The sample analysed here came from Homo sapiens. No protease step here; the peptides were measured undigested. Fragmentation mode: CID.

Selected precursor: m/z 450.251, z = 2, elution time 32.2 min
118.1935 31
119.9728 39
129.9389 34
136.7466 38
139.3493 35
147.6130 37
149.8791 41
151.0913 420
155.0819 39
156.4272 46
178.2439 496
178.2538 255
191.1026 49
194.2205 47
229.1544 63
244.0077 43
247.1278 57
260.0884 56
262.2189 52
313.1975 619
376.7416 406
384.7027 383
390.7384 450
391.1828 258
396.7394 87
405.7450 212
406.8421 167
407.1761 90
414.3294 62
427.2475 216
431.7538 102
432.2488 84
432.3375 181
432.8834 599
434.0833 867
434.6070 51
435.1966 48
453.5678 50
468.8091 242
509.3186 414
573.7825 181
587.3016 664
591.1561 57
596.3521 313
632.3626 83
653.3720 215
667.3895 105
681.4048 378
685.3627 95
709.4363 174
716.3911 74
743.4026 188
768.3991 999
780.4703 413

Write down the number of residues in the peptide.
Number of residues: 9.

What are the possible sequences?
GVRPVSGDL
Assignment confidence: 99%

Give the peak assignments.
y2 247.1278; int(SGD) 260.0884; b3 313.1975; b8^2 384.7027; y4 391.1828; b5 509.3186; y6 587.3016; b6 596.3521; b7 653.3720; y7 743.4026; b8 768.3991

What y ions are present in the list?
y2, y4, y6 and y7.